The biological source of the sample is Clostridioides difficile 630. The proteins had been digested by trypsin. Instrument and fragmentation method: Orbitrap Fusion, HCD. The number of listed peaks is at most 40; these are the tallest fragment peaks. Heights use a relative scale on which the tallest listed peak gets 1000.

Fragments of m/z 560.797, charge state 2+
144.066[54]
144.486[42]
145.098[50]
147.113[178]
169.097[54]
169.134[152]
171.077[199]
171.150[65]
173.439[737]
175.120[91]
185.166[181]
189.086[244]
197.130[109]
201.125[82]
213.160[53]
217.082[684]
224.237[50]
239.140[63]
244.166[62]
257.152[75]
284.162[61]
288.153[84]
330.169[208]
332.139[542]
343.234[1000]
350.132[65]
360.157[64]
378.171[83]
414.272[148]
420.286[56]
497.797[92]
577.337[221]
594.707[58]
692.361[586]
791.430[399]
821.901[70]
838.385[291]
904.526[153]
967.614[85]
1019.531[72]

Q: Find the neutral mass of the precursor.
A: The m/z less the proton mass (1.00728), all multiplied by 2, is 1119.579 Da.

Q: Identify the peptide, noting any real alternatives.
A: TDLVDYAPVK
Confidence: high

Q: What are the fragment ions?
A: 147.113 (y1); 343.234 (y3); 414.272 (y4); 577.337 (y5); 692.361 (y6); 791.430 (y7); 904.526 (y8); 1019.531 (y9); 217.082 (b2); 330.169 (b3); 189.086 (a2); 169.097 (int. AP); 169.134 (int. PV-CO); 185.166 (int. LV-CO); 197.130 (int. PV); 213.160 (int. LV)